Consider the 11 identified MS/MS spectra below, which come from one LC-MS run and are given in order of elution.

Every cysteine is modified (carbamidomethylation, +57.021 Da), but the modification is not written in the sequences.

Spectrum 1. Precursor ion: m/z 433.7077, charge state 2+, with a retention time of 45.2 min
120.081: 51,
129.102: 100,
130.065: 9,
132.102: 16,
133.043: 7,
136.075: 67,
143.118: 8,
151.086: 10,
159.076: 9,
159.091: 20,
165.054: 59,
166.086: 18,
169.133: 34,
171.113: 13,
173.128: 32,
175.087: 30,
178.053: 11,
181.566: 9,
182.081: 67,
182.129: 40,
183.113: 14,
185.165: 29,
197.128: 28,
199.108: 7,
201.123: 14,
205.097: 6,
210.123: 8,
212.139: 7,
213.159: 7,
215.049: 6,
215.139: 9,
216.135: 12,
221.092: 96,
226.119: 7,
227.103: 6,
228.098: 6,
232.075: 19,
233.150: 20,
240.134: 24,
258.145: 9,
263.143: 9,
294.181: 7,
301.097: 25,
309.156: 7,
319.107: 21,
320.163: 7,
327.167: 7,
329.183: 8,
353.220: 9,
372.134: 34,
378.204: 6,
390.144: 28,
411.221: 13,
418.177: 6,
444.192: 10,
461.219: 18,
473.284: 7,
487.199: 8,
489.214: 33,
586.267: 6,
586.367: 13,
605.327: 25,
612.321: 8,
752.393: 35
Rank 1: ACSAVPVY
Chance of being right: 99%
Modified residues: only the fixed ones; Order not shown by the fragments: A1-C2
Ions assigned: [(133.043, "immonium C(cam)"), (136.075, "immonium Y"), (182.081, "y1"), (232.075, "b2"), (240.134, "internal SAV-H2O"), (258.145, "internal SAV"), (301.097, "b3-H2O"), (319.107, "b3"), (372.134, "b4-H2O"), (378.204, "y3"), (390.144, "b4"), (418.177, "internal CSAV"), (461.219, "a5"), (489.214, "b5"), (586.267, "b6")]

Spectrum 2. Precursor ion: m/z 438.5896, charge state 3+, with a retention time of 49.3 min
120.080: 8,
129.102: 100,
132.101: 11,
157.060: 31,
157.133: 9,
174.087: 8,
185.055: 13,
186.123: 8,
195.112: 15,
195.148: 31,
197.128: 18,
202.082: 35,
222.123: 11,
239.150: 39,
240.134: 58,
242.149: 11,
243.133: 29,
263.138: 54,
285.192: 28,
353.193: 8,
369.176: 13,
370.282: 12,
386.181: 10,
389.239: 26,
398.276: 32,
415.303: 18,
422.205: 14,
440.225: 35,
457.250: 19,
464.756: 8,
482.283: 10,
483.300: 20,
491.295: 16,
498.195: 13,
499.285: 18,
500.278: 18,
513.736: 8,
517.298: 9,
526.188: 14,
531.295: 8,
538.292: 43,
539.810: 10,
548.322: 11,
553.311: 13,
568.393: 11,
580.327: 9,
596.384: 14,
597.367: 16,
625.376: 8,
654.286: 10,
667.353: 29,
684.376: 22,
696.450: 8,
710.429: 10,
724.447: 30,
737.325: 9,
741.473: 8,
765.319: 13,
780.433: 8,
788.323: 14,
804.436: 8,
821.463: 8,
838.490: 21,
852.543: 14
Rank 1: SNVRINLQKEI
Chance of being right: 99%
Modified residues: none; Order not shown by the fragments: S1-N2, V3-R4, I5-N6, K9-E10
Ions assigned: [(132.101, "y1"), (174.087, "a2"), (185.055, "b2-NH3"), (202.082, "b2"), (243.133, "y2-H2O"), (389.239, "y3"), (440.225, "b4-NH3"), (457.250, "b4"), (483.300, "internal NVRI"), (499.285, "y4-H2O"), (517.298, "y4"), (548.322, "y9-NH3++"), (553.311, "b5-NH3"), (667.353, "b6-NH3"), (684.376, "b6"), (780.433, "b7-NH3")]

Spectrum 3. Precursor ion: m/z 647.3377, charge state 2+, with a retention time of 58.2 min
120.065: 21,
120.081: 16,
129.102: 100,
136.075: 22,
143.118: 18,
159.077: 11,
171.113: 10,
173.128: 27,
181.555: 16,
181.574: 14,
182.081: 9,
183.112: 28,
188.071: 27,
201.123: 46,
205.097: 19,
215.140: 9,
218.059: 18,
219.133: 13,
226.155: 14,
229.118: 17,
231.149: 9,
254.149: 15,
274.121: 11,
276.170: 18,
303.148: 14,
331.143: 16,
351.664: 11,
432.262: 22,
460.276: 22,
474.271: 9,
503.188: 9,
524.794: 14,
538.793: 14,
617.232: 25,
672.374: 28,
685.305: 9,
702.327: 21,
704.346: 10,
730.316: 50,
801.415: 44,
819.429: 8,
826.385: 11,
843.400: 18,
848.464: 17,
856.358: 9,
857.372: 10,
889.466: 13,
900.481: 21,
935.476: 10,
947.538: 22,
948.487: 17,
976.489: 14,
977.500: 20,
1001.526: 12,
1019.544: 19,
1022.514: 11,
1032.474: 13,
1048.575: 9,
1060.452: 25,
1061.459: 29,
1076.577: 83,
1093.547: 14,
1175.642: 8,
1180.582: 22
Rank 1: ISASSDTTVKVW
Chance of being right: 99%
Modified residues: none; Order not shown by the fragments: D6-V9, K10-V11
Ions assigned: [(173.128, "a2"), (183.112, "b2-H2O"), (201.123, "b2"), (205.097, "y1"), (254.149, "b3-H2O"), (432.262, "y3"), (848.464, "y7"), (935.476, "y8"), (1022.514, "y9"), (1093.547, "y10"), (1180.582, "y11")]

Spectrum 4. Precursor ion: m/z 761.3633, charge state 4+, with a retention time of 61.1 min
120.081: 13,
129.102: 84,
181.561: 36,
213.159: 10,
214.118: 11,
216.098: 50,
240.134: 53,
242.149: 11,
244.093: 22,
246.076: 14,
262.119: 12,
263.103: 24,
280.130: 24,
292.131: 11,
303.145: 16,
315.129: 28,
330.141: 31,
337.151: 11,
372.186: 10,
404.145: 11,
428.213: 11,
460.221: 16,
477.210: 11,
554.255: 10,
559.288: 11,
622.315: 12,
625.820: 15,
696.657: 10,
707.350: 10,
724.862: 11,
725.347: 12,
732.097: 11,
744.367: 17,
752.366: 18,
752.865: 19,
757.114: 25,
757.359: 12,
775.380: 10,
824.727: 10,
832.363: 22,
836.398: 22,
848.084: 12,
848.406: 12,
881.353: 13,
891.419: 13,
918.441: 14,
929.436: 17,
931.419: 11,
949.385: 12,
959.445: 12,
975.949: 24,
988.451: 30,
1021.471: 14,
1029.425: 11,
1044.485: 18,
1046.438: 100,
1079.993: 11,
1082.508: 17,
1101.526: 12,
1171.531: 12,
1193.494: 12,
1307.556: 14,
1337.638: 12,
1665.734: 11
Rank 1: EKNEAIQAAHDAVAQEGQCRVDDKVNF
Chance of being right: 90%
Modified residues: only the fixed ones; Order not shown by the fragments: E1-N3, A5-A8, A12-V13, Q15-E16, G17-D22, D23-V25, N26-F27
Ions assigned: [(120.081, "immonium F"), (240.134, "b2-H2O"), (242.149, "internal AVA"), (262.119, "y2-H2O"), (263.103, "y2-NH3"), (280.130, "y2"), (303.145, "y5-NH3++"), (315.129, "internal NEA"), (372.186, "b3"), (428.213, "internal NEAI"), (554.255, "b5-H2O"), (622.315, "y5"), (696.657, "y18+++"), (724.862, "b14++"), (757.114, "parent-NH3++++"), (757.359, "parent-NH3++++ isotope"), (848.084, "y23+++"), (918.441, "y16++"), (975.949, "y17++"), (1044.485, "y18++"), (1079.993, "y19++"), (1337.638, "y11"), (1665.734, "y14")]

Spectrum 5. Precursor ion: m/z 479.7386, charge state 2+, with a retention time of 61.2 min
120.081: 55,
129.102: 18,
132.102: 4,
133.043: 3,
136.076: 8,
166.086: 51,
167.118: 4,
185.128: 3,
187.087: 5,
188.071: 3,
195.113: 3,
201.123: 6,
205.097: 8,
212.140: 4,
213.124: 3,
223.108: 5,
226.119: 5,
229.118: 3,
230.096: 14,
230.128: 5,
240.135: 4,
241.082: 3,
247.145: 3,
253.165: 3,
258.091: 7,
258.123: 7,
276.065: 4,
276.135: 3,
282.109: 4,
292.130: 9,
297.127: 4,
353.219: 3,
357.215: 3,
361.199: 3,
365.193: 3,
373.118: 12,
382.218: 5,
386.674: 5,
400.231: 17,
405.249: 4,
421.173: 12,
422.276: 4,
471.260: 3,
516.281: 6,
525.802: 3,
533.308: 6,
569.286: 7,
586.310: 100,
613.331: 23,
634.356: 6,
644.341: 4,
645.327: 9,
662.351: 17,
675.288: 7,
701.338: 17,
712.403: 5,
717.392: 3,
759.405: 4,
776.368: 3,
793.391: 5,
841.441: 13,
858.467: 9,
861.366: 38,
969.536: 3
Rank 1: KLYQEMF
Chance of being right: 98%
Modified residues: none; Order not shown by the fragments: K1-Y3
Ions assigned: [(120.081, "immonium F"), (136.076, "immonium Y"), (166.086, "y1"), (297.127, "y2"), (405.249, "b3"), (421.173, "internal YQE"), (516.281, "b4-NH3"), (533.308, "b4"), (634.356, "a5"), (644.341, "b5-H2O"), (645.327, "b5-NH3"), (662.351, "b5"), (776.368, "b6-NH3"), (793.391, "b6")]
Probable second peptide in the scan: IREVDVEKVTTF [z=3] - b5 613.331, b6 712.403, b7 841.441, b8 969.536

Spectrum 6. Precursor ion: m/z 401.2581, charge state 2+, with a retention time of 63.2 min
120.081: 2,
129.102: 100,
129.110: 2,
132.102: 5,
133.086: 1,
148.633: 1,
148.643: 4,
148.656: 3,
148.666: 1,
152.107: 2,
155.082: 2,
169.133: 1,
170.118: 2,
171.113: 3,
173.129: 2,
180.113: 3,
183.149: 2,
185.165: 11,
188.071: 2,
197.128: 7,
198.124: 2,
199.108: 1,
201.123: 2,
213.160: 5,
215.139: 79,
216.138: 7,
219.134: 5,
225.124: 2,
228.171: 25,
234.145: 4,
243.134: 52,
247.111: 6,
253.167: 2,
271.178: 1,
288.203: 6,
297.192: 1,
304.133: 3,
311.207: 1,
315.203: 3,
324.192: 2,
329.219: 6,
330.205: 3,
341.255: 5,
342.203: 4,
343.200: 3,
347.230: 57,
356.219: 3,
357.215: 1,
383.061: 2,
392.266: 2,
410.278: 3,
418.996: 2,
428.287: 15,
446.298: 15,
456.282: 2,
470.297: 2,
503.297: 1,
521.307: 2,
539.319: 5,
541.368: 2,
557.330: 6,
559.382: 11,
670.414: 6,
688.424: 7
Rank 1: LELVKSL
Chance of being right: 90%
Close rivals: EIIVKSI (prob. 10%)
Modified residues: none; Order not shown by the fragments: none
Ions assigned, taking the likeliest candidate: [(132.102, "y1"), (185.165, "internal LV-CO"), (201.123, "y2-H2O"), (213.160, "internal LV"), (215.139, "a2"), (219.134, "y2"), (225.124, "b2-H2O"), (228.171, "internal VK"), (243.134, "b2"), (297.192, "internal VKS-H2O"), (315.203, "internal VKS"), (324.192, "internal ELV-H2O"), (329.219, "y3-H2O"), (330.205, "y3-NH3"), (341.255, "internal LVK"), (342.203, "internal ELV"), (347.230, "y3"), (356.219, "b3"), (428.287, "y4-H2O"), (446.298, "y4"), (470.297, "internal ELVK"), (541.368, "y5-H2O"), (559.382, "y5"), (670.414, "b6"), (688.424, "y6")]

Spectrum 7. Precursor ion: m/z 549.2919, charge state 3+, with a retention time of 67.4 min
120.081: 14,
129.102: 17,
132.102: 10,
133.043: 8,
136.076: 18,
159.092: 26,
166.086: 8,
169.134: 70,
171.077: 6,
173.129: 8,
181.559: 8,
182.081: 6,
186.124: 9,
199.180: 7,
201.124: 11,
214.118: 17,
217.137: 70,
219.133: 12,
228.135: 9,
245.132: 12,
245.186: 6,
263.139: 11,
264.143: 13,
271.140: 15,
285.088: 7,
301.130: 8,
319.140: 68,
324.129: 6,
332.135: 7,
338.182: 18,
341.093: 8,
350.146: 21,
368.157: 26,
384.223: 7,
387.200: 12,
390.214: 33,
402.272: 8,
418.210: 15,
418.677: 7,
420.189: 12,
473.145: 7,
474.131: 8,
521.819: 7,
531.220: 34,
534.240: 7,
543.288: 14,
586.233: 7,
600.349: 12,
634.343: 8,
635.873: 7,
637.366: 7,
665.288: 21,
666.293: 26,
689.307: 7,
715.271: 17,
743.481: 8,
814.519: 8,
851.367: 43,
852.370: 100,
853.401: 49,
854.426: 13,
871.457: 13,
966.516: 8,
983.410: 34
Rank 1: QSCDLEVANKVKAAL
Chance of being right: 90%
Modified residues: only the fixed ones; Order not shown by the fragments: Q1-C3, D4-L5, E6-V7, N9-V11, K12-A14
Ions assigned: [(132.102, "y1"), (133.043, "immonium C(cam)"), (402.272, "y4"), (473.145, "b4-H2O"), (474.131, "b4-NH3"), (521.819, "y10++"), (543.288, "parent-H2O+++"), (586.233, "b5-H2O"), (635.873, "y12++"), (715.271, "b6-H2O"), (743.481, "y7"), (814.519, "y8")]

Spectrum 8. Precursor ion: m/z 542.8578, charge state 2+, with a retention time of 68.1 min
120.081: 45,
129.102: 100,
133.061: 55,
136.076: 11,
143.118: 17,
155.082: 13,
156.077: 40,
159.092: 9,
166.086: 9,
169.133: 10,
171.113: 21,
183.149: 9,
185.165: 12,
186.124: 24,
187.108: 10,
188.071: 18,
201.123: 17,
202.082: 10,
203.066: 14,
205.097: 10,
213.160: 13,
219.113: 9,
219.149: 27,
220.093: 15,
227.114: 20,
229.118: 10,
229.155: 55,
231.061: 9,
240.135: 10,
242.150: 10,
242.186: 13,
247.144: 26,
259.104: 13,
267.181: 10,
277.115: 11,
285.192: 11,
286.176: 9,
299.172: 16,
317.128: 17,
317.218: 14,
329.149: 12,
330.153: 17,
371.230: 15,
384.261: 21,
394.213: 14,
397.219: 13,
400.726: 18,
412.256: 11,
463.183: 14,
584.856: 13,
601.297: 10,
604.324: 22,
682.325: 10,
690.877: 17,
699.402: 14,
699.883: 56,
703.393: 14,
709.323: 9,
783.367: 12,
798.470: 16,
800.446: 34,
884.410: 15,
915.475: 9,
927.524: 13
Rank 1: GKVSIAVIKGL
Chance of being right: 90%
Modified residues: none; Order not shown by the fragments: G1-K2, S4-I8, K9-L11
Ions assigned: [(171.113, "y2-H2O"), (186.124, "b2"), (267.181, "b3-H2O"), (285.192, "b3"), (317.218, "y3")]

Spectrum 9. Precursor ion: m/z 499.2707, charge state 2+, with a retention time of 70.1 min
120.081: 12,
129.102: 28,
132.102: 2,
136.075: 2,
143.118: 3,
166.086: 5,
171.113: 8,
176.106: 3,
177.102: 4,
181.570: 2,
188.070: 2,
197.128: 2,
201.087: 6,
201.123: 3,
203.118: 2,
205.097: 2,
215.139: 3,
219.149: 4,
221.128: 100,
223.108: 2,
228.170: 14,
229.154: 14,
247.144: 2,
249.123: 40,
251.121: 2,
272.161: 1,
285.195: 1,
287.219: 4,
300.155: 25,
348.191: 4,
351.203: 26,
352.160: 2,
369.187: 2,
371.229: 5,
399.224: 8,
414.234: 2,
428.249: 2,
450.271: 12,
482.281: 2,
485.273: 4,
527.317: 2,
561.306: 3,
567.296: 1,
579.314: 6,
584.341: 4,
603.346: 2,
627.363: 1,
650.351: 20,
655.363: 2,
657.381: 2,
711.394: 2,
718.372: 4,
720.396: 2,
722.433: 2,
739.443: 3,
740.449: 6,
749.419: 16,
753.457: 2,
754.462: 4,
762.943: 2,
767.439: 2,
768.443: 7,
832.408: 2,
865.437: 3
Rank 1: TFVAEVKGF
Chance of being right: 99%
Modified residues: none; Order not shown by the fragments: T1-F2
Ions assigned: [(120.081, "immonium F"), (143.118, "internal VA-CO"), (166.086, "y1"), (171.113, "internal VA"), (201.087, "internal AE"), (205.097, "y2-H2O"), (219.149, "internal FV-CO"), (221.128, "a2"), (223.108, "y2"), (228.170, "internal VK"), (247.144, "internal FV"), (249.123, "b2"), (300.155, "internal VAE"), (348.191, "b3"), (351.203, "y3"), (399.224, "internal VAEV"), (414.234, "internal EVKG"), (428.249, "internal AEVK"), (450.271, "y4"), (561.306, "y5-H2O"), (579.314, "y5"), (650.351, "y6"), (749.419, "y7")]

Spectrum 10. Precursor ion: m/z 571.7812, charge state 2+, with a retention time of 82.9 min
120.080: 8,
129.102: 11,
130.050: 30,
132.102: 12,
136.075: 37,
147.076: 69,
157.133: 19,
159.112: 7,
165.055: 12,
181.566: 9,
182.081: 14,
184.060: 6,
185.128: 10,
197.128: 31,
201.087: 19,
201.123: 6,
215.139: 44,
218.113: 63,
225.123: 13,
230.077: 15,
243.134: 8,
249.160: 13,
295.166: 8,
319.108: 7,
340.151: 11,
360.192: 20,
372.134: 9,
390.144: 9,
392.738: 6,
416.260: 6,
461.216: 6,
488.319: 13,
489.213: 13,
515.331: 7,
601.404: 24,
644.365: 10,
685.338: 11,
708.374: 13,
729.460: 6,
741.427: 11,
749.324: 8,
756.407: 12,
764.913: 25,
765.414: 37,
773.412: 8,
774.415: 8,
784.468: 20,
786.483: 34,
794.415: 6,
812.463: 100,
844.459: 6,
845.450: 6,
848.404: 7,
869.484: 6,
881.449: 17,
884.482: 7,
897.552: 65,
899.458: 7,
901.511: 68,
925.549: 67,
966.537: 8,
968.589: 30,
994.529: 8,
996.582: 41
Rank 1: ACSAVPVYIY
Chance of being right: 90%
Modified residues: only the fixed ones; Order not shown by the fragments: A1-S3, P6-V7
Ions assigned: [(136.075, "immonium Y"), (182.081, "y1"), (295.166, "y2"), (319.108, "b3"), (372.134, "b4-H2O"), (390.144, "b4"), (461.216, "a5"), (489.213, "b5"), (685.338, "b7"), (848.404, "b8")]

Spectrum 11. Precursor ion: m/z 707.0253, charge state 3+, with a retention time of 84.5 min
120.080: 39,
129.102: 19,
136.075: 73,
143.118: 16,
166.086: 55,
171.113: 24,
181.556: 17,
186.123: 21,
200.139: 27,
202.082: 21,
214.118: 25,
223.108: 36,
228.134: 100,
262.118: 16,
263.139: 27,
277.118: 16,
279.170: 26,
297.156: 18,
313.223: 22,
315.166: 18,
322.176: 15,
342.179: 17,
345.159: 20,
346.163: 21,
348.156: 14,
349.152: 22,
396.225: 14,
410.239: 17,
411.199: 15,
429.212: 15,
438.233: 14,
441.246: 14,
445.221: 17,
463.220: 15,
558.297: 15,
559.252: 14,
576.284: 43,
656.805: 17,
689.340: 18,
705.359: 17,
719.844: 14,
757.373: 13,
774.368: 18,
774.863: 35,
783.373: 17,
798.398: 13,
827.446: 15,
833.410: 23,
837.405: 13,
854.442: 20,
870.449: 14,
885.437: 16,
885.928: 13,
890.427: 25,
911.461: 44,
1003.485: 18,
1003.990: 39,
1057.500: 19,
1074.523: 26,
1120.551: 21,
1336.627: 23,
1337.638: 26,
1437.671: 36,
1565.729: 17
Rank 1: IGGLNVQTSESGLRGHFEAF
Chance of being right: 90%
Modified residues: none; Order not shown by the fragments: L4-V6, S9-E10, S11-A19
Ions assigned: [(120.080, "immonium F"), (143.118, "a2"), (166.086, "y1"), (171.113, "b2"), (200.139, "a3"), (228.134, "b3"), (342.179, "internal NVQ"), (345.159, "y6-H2O++"), (348.156, "y3-H2O"), (438.233, "b5-NH3"), (774.368, "y14-H2O++"), (774.863, "y14-NH3++"), (783.373, "y14++"), (1003.485, "y19++"), (1003.990, "y19++ isotope"), (1120.551, "y10"), (1336.627, "y12"), (1337.638, "y12 isotope"), (1437.671, "y13"), (1565.729, "y14")]

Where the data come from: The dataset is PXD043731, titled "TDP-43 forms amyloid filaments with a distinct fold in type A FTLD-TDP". Organism(s): Homo sapiens. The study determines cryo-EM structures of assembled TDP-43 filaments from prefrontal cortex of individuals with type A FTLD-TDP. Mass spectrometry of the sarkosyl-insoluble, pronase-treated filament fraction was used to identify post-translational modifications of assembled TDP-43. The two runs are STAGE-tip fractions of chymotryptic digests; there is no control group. The protease here was chymotrypsin. Instrument: Orbitrap Eclipse, HCD.